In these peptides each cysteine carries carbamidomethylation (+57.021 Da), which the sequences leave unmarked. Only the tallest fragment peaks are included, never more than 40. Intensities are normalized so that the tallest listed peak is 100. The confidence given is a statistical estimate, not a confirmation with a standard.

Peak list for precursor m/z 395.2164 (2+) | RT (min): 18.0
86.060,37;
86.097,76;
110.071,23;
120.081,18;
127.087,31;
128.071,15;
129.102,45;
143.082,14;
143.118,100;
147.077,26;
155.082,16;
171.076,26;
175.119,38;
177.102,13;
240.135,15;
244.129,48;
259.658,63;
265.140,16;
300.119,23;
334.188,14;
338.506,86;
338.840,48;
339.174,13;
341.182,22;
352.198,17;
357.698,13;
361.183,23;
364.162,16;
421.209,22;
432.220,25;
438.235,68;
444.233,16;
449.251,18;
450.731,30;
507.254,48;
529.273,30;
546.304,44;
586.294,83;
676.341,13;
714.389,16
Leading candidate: ITHPPPQ
Estimated confidence: near certain
PTMs: none
Theoretical neutral mass: 788.4181 Da
Error: +0.2 ppm
Specificity: one end was not made by the enzyme
Ion assignments:
- 86.097: immonium L/I
- 110.071: immonium H
- 147.077: y1
- 244.129: y2
- 334.188: b3-18
- 341.182: y3
- 352.198: b3
- 421.209: y4-17
- 438.235: y4
- 449.251: b4
- 546.304: b5
- 676.341: y6

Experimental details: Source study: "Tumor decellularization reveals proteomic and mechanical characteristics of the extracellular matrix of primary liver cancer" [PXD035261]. The sample derives from Homo sapiens. Enzymatic digestion was performed using trypsin. Precursors were fragmented using HCD; instrument: Orbitrap Fusion Lumos.